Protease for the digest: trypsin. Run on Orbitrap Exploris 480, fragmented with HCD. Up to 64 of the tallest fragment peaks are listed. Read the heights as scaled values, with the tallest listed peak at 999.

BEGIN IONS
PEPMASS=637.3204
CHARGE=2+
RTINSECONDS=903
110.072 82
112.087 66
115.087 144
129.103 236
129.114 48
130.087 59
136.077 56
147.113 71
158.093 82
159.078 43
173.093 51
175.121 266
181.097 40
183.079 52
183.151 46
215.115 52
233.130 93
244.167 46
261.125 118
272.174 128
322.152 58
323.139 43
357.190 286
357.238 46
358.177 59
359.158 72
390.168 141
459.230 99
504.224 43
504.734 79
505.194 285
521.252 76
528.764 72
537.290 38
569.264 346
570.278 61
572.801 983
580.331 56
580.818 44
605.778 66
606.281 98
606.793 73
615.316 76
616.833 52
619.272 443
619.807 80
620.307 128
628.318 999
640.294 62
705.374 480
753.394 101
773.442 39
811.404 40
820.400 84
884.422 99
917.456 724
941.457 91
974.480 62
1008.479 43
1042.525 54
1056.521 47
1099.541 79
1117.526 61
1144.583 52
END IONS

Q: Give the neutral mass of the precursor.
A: 1272.626 Da [(m/z − 1.00728) × 2].

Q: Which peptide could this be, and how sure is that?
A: EARPDAIMGTGR (prob. 0.99)

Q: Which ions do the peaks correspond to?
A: 175.121 y1+ | 521.252 y5+ | 705.374 y7+ | 820.400 y8+ | 917.456 y9+ | 459.230 y9++ | 537.290 y10++ | 1144.583 y11+ | 572.801 y11++ | 357.190 b3+ | 569.264 b5+ | 753.394 b7+ | 884.422 b8+ | 941.457 b9+ | 158.093 y1-NH3+ | 215.115 y2-NH3+ | 504.224 y5-NH3+ | 1056.521 y10-NH3+ | 528.764 y10-NH3++ | 183.079 b2-H2O+ | 173.093 a2+ | 628.318 precursor-H2O++ | 159.078 int(GT) | 112.087 imm. R-NH3 | 129.114 imm. R